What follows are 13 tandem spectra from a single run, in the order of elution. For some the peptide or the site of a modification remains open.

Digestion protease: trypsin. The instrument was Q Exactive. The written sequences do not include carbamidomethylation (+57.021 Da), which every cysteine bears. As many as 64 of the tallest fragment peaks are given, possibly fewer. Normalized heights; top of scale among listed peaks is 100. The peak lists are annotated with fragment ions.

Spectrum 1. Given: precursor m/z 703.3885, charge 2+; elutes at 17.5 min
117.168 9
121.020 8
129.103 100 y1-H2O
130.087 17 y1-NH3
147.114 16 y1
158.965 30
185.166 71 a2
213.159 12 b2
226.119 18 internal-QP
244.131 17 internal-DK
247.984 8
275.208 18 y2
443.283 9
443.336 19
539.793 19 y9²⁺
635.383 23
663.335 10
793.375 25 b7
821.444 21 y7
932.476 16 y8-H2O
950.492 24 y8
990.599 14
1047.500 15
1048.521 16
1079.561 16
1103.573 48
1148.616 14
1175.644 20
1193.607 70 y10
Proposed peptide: IVDKEADQPIKK and a sodium ion in place of a proton (+21.982 Da), position not fixed by the fragments (90%)

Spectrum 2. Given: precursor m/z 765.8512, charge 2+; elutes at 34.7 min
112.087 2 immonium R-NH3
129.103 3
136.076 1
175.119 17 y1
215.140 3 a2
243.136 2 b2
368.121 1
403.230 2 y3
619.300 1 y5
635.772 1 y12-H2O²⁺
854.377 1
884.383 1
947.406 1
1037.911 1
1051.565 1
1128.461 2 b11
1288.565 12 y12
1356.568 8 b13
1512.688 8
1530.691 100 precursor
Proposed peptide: IESSSGLSESEIDR, carrying a sodium ion in place of a proton (+21.982 Da) at an undetermined site (40%)

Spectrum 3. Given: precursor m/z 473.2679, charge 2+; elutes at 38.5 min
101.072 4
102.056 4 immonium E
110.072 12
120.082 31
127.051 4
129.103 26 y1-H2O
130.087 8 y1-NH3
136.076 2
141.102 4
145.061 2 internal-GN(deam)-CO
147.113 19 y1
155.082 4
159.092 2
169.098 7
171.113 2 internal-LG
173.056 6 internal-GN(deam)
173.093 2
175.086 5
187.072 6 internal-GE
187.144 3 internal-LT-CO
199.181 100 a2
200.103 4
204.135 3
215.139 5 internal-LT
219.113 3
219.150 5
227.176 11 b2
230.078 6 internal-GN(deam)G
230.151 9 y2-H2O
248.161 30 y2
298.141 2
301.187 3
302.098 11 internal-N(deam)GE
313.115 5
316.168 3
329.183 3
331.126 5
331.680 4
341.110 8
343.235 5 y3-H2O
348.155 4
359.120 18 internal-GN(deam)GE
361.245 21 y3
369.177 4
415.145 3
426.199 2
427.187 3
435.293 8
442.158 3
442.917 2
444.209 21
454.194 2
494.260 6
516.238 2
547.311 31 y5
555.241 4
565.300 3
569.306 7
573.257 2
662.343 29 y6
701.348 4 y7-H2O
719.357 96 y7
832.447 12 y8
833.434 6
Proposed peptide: LLGN(deam)GELTK (99%)
Mods: deamidation on N4
Calculated monoisotopic mass: 944.5179 Da
Intensity explained: 69%

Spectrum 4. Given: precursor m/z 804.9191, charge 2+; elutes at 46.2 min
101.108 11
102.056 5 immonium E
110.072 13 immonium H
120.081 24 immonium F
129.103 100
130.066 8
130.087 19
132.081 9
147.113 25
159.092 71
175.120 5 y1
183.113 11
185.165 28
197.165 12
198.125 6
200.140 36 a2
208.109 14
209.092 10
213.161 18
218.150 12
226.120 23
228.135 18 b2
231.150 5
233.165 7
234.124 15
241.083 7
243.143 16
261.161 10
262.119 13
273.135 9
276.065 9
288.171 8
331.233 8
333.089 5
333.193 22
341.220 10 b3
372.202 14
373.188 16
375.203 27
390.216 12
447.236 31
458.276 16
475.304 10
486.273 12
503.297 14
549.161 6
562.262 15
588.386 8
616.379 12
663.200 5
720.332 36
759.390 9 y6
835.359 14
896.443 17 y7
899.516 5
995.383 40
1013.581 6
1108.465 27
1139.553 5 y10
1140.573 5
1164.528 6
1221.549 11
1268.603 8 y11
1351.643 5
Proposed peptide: NLLESGVHFGH(ox)QVR (35%)

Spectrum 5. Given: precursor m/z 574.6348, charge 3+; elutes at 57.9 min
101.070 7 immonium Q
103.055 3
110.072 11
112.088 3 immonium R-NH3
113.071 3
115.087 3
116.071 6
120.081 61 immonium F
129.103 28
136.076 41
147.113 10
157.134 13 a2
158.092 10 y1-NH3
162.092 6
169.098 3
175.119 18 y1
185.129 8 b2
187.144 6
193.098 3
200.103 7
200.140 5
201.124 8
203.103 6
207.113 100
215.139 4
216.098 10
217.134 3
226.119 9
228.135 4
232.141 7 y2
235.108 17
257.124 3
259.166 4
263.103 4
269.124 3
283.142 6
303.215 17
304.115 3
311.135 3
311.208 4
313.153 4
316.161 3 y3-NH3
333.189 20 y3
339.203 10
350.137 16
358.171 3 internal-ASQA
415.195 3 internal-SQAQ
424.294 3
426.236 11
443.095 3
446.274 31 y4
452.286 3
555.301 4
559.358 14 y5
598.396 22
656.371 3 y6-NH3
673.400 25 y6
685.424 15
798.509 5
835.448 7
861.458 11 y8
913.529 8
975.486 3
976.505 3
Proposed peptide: IASQAQFNGMNLLTGR selected as M+1 (95%)
Mods: none
Calculated monoisotopic mass: 1719.8726 Da
Intensity explained: 34%

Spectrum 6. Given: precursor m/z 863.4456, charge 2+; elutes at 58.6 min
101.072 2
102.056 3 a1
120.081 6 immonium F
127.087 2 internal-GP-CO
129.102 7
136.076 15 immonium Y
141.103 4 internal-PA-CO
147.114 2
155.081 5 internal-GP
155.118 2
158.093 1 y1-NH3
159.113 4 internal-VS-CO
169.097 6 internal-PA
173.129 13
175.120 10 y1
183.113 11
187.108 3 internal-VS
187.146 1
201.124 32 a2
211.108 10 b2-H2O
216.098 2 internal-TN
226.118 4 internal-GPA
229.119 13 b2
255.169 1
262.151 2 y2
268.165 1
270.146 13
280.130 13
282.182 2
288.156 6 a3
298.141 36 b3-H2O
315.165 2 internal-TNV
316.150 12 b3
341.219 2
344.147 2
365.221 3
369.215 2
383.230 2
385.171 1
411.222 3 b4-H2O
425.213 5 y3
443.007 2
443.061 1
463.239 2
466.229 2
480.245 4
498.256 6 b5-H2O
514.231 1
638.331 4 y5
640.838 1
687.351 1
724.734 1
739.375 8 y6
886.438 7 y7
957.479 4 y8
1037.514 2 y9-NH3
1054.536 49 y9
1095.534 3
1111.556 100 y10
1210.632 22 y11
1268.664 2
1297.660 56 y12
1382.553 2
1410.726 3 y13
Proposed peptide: EVSISVGPAFTNVYSR (99%)
Mods: none
Calculated monoisotopic mass: 1724.8733 Da
Intensity explained: 81%

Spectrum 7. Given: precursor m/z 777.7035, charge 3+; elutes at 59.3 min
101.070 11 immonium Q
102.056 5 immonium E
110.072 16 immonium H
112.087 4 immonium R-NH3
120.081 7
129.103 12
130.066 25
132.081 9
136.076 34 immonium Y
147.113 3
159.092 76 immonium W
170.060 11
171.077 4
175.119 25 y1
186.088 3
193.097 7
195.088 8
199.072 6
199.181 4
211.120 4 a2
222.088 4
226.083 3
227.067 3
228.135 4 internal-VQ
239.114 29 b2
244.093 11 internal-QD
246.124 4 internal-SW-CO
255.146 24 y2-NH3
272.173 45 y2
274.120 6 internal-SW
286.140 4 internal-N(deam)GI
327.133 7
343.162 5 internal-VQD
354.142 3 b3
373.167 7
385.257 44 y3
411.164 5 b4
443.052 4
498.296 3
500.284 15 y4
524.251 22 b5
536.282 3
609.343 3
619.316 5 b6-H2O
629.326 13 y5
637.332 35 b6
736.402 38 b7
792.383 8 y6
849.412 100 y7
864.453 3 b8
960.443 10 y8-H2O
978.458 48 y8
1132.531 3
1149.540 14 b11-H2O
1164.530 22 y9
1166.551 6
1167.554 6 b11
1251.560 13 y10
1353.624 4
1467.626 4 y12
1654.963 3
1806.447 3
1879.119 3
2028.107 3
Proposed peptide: THN(deam)GILVQDTSWEGYEDIPR (99%)
Mods: deamidation on N3
Calculated monoisotopic mass: 2330.0815 Da
Intensity explained: 81%

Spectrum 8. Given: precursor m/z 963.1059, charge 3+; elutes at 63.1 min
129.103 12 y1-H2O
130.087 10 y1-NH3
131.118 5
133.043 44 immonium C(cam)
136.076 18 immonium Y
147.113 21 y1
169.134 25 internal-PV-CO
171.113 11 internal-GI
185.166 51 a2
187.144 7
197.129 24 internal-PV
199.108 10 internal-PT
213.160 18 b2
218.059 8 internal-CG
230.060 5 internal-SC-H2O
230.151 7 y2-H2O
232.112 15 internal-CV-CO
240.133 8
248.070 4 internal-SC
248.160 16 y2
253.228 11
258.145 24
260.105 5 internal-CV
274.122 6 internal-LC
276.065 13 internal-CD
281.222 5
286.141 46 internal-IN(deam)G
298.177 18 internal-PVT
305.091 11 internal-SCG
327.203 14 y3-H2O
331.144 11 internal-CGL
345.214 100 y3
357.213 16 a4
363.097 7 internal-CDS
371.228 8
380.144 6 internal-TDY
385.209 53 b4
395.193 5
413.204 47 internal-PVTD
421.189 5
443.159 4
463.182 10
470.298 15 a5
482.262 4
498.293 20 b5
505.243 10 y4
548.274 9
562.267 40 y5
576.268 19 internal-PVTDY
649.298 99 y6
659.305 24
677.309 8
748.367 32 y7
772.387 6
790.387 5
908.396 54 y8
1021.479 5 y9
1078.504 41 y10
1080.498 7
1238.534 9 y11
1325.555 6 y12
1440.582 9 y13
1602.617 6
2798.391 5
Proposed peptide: VIN(deam)GIPVTDYTLCDSCGLCVSGCPTK (95%)
Mods: deamidation on N3
Calculated monoisotopic mass: 2886.2908 Da
Intensity explained: 86%

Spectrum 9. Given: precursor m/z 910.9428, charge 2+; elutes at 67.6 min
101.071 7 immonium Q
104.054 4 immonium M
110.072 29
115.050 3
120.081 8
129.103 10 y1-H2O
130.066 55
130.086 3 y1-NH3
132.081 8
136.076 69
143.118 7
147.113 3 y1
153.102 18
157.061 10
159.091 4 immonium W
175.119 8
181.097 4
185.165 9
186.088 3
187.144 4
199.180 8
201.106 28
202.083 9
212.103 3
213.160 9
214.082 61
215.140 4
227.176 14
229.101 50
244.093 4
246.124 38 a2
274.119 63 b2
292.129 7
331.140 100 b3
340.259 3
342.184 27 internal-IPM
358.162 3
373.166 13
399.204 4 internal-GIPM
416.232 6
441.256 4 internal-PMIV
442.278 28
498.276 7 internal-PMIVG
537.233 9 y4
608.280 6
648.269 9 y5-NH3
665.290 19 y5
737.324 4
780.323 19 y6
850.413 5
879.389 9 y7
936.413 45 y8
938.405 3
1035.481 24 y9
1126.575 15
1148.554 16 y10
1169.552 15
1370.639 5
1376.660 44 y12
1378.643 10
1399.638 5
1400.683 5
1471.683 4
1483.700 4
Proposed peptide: SWGIPMIVGVDQCTEK selected as M+1 (99%)
Mods: only the fixed ones
Calculated monoisotopic mass: 1818.8644 Da
Intensity explained: 45%

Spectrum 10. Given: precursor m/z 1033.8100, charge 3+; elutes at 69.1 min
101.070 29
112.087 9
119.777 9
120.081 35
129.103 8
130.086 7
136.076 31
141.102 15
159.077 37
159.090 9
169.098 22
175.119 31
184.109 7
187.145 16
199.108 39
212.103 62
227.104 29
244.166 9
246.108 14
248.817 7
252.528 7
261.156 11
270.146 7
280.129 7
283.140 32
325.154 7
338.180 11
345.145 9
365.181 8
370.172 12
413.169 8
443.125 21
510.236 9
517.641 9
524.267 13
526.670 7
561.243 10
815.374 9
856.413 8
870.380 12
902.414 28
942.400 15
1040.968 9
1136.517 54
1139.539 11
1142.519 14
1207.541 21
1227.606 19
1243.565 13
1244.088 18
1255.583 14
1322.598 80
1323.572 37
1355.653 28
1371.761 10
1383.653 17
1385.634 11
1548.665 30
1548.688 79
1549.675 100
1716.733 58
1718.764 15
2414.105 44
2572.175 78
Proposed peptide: no confident match

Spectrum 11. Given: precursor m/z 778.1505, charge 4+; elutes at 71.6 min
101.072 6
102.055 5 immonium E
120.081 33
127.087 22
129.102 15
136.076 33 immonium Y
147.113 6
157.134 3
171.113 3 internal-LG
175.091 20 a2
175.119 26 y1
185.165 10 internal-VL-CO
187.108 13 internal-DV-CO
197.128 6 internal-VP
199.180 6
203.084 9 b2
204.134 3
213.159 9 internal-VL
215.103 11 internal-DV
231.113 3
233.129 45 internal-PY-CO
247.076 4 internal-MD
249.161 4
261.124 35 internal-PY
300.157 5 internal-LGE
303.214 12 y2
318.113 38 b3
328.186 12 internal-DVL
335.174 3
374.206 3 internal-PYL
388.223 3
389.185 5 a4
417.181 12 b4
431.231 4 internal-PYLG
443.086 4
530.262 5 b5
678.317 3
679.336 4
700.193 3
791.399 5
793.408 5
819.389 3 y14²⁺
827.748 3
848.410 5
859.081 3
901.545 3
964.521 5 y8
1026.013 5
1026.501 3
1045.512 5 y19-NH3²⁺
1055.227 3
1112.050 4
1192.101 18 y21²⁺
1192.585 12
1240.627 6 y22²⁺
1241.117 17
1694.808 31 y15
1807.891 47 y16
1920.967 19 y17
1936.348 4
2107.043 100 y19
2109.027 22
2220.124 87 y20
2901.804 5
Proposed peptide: AMDVLVPYLGEIIGGSEREDNYAALEKR selected as M+1 (99%)
Mods: none
Calculated monoisotopic mass: 3107.5598 Da
Intensity explained: 75%

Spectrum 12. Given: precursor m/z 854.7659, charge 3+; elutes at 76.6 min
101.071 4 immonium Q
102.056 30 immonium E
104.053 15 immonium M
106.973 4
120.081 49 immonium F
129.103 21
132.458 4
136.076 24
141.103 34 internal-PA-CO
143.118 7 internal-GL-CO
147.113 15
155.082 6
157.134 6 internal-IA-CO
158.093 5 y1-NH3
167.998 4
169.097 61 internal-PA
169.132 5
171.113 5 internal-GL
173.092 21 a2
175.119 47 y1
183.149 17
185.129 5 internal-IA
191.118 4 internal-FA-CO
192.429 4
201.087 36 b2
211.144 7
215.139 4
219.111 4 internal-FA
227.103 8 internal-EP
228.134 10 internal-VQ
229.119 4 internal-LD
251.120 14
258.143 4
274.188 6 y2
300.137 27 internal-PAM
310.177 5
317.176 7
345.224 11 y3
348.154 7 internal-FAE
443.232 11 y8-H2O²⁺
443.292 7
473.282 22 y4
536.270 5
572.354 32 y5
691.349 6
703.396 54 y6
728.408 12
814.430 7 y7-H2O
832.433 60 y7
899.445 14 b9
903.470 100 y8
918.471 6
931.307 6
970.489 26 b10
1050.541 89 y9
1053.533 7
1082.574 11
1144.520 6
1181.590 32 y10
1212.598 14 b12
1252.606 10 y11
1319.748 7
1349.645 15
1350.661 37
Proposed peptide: AEGGLDDKIALEPAMFAEMVQAVR selected as M+1 (99%)
Mods: none
Calculated monoisotopic mass: 2560.2665 Da
Intensity explained: 76%

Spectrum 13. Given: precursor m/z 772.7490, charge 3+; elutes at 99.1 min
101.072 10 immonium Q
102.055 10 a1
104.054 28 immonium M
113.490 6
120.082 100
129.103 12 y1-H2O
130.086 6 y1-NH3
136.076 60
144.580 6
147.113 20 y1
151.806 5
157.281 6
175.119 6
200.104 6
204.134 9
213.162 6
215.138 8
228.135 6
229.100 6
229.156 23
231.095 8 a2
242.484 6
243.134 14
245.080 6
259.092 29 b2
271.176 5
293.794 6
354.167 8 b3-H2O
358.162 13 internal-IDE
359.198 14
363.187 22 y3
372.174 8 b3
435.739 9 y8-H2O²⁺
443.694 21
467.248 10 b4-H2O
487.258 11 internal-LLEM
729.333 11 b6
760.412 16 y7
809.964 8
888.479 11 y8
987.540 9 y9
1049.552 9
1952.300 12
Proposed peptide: EEIIDELLEMLVQANLVTDK selected as M+1 (90%)
Mods: none
Calculated monoisotopic mass: 2314.1978 Da
Intensity explained: 42%